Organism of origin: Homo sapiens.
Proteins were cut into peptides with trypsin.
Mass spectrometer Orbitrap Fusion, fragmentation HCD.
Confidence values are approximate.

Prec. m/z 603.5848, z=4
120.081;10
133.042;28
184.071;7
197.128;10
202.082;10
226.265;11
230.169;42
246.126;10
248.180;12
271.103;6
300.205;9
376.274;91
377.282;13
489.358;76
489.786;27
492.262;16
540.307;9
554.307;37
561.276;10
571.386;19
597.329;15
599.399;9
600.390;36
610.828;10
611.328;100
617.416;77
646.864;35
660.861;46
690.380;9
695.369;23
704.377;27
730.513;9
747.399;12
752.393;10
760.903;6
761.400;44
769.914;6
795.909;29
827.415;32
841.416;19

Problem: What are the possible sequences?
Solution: [TMT6plex]-FDEK[TMT6plex]ENVSNC[Carbamidomethyl]IQLK[TMT6plex]
ID confidence: 99%
Alternatives: none

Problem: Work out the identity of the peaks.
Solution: 611.33 b6²⁺, 376.27 y1, 617.42 y3, 489.36 y2, 660.86 b7²⁺, 761.40 b9²⁺, 230.17 cleaved tag, 554.31 b5²⁺, 600.39 y3-NH3, 133.04 imm C(cam), 704.38 b8²⁺, 489.79 b4²⁺, 695.37 b8-H2O²⁺, 841.42 b10²⁺, 492.26 b2, 752.39 b9-H2O²⁺, 120.08 imm F, 202.08 internal SN, 184.07 internal SN-H2O

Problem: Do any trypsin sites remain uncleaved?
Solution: Cleavage was missed after K4, for a total of 1.

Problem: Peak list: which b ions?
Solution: b2, b4, b5, b6, b7, b8, b9 and b10.